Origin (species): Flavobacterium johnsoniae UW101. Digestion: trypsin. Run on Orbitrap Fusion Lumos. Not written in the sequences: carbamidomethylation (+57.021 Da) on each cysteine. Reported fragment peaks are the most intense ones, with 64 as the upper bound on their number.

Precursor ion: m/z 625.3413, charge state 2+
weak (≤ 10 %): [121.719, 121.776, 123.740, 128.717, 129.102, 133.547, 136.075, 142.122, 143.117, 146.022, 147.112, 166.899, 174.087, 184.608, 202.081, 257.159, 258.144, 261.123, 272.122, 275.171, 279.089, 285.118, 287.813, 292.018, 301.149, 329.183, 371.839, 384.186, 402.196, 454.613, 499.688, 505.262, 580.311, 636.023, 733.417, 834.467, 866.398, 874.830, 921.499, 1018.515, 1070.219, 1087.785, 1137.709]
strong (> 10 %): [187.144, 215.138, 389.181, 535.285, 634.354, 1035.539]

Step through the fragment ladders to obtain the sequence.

With a charge of 2+, the precursor at m/z 625.3413 amounts to 1248.668 Da as a neutral molecule.

y ladder, starting at 19.018 for water plus a proton, read from the C-terminus:
y1 147.112: +128.094 = K
y2 275.171: +128.059 = Q
y4 535.285: +260.114 = a gap that fits L/I + M(+15.99), or P + Y (order open)
y5 634.354: +99.069 = V
y6 733.417: +99.063 = V
y7 834.467: +101.050 = T
y8 921.499: +87.032 = S
y9 1035.539: +114.040 = N
Intact peptide (MH+) less the final y ion: 214.14 = a gap that fits L/I + T (order open)

b series read N-terminus first; origin at a proton (1.007):
b2 215.138: +214.131 = a gap that fits L/I + T (order open)
b3 329.183: +114.045 = N

So far the sequence reads (214.131 Da)NSTVV(260.114 Da)QK, with masses in place of the unread parts.

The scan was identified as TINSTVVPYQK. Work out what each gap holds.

214.131 Da is TI, whose residues add up to 214.132.
260.114 Da is PY, whose residues add up to 260.116.
The peptide's calculated mass is 1248.671 Da.

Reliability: 99%
Annotation:
ion	m/z
y(1)-H2O	129.10
imm. Y	136.08
y(1)	147.11
int NS-CO	174.09
a(2)	187.14
int NS	202.08
b(2)	215.14
y(2)-H2O	257.16
y(2)-NH3	258.14
int PY	261.12
y(2)	275.17
b(3)	329.18
int PYQ	389.18
int NSTV	402.20
y(4)	535.29
y(5)	634.35
y(6)	733.42
y(7)	834.47
y(8)	921.50
y(9)-NH3	1018.52
y(9)	1035.54